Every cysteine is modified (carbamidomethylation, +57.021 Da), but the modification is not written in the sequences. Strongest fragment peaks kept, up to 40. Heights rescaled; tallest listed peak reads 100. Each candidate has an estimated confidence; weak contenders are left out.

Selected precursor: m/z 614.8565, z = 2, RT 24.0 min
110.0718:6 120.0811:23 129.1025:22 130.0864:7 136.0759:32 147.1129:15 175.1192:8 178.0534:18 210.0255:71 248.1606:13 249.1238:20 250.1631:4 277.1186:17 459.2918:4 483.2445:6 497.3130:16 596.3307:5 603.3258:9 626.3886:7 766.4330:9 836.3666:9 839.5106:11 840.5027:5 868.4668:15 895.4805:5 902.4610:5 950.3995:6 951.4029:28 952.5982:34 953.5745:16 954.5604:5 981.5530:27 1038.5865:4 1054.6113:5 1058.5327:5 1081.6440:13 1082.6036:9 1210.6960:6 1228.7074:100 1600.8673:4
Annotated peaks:
147.11	y1
248.16	y2
626.39	y6
839.51	y8
952.60	y9
1081.64	y10
277.12	b2
603.33	b5
868.47	b8
981.55	b9
1082.60	b10
129.10	y1-H2O
130.09	y1-NH3
249.12	a2
1054.61	a10
1228.71	precursor
120.08	imm F
Match: FELGRPPALTK [99%]
Modifications: none
Chemical formula: C57H93N15O15
Precursor error: +0.7 ppm
Backbone bonds with an ion: 7 of 10
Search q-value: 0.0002
Source protein: 40S ribosomal protein S8 (ACA1_288920, L8HJ08)
Residues: 27-37
Neutral mass: 1227.698 Da
Order not shown by the fragments: G4-R5, P6-A8

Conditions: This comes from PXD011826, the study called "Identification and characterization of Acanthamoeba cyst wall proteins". Species of origin: Acanthamoeba castellanii str. Neff. Sample details: strain: Neff; material: purified mature cyst walls. The sample was digested using trypsin.